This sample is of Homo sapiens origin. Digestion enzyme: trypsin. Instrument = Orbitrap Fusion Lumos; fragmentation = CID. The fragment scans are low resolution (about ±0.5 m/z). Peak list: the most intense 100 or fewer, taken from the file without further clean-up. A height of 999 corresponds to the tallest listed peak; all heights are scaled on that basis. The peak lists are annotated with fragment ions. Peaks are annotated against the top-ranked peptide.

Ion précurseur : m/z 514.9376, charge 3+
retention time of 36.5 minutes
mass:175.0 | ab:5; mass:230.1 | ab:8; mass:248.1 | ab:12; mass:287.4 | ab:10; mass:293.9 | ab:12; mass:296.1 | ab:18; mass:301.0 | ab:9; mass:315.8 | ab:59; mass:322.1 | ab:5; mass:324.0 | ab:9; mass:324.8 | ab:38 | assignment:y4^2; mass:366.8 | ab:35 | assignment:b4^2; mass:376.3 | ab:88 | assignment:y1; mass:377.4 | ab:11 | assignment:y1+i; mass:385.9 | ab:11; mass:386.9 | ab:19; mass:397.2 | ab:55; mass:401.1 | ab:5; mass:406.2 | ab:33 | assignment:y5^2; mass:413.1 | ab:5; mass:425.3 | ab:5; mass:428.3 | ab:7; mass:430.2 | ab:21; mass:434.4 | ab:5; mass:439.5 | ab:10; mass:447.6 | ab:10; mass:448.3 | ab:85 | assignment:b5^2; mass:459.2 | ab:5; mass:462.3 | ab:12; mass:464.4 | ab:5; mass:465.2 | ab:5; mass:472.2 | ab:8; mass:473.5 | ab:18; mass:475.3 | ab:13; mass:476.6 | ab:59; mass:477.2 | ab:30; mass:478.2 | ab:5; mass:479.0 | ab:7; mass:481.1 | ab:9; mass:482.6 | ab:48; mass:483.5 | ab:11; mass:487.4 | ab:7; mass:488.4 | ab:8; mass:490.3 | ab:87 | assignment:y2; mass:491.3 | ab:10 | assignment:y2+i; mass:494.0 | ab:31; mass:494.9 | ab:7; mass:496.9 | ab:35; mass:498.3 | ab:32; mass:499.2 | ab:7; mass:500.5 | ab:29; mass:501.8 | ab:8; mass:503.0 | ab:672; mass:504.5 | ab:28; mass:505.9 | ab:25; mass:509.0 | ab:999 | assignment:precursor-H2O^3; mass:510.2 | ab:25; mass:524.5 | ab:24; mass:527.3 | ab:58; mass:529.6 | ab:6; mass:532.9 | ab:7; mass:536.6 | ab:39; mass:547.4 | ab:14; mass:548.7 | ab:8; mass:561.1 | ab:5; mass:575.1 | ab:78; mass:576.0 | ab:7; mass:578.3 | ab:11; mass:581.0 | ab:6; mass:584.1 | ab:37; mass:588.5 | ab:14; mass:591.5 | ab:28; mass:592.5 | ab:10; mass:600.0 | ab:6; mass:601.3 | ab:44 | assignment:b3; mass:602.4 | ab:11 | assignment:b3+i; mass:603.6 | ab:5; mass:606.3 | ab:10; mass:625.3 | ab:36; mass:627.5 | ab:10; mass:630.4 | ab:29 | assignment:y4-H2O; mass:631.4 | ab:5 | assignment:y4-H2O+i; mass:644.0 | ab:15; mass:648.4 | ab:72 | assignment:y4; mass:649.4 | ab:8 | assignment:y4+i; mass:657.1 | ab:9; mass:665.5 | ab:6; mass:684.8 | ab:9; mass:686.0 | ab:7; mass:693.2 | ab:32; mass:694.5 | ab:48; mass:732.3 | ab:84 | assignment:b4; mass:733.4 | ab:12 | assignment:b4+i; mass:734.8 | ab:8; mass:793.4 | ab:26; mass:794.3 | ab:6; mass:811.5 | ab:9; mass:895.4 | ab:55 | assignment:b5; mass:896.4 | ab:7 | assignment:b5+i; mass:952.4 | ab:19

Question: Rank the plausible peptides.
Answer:
1) (tmt)-ENQMYGTNK(tmt) (99%)

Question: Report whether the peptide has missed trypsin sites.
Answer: None present.